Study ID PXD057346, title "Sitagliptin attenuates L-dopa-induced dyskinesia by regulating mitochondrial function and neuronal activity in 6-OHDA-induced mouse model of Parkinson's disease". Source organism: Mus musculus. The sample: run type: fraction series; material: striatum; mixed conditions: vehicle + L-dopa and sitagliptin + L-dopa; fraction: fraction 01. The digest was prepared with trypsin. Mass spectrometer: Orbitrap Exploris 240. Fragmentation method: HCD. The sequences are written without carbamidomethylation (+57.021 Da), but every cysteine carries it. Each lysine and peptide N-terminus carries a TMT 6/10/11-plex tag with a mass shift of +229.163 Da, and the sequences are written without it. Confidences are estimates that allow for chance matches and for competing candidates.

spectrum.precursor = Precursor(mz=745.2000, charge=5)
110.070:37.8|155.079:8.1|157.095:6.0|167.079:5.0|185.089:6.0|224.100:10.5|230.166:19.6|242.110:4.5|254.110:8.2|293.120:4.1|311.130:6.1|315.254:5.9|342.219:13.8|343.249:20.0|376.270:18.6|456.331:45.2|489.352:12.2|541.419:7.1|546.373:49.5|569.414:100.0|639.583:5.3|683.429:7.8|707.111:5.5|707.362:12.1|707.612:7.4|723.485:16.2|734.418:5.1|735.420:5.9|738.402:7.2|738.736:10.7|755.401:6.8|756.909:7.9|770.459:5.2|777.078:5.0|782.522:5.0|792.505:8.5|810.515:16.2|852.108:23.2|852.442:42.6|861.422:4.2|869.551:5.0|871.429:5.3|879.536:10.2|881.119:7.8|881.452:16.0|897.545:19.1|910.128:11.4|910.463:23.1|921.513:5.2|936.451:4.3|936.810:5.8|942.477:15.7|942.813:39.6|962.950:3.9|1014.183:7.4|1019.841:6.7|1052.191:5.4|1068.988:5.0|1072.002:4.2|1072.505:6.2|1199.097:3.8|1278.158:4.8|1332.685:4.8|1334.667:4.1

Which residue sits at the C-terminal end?
Lysine [K].

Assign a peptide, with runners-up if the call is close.
LLLPGSSPSSPEDEVKDREGEVTASHGLK
Reliability: 0.99
Alternatives: -

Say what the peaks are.
imm. H 110.070
internal PG 155.079
internal SP-CO 157.095
internal SP-H2O 167.079
internal SP 185.089
internal PGS-H2O 224.100
tag ion 230.166
internal PGS 242.110
a1 315.254
y4++ 342.219
b1 343.249
y1 376.270
b2 456.331
y2 489.352
a3 541.419
y3 546.373
b3 569.414
y4 683.429
b5 723.485
y16+++ 738.402
y16+++ M+1 738.736
y12++ 756.909
y5 770.459
a6 782.522
b6-H2O 792.505
b6 810.515
y19+++ 852.108
y19+++ M+1 852.442
a7 869.551
b7-H2O 879.536
y20+++ 881.119
y20+++ M+1 881.452
b7 897.545
y21+++ 910.128
y21+++ M+1 910.463
y22+++ 942.477
y22+++ M+1 942.813

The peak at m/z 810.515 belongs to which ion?
For m/z 810.515, the assignment is b6: the first 6 residues (LLLPGS), charge 1+.

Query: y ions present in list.
y1, y2, y3, y4, y5, y12, y16, y19, y20, y21 and y22.

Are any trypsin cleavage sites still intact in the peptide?
The peptide has 2, after K16 and R18.

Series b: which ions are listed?
b1, b2, b3, b5, b6 and b7.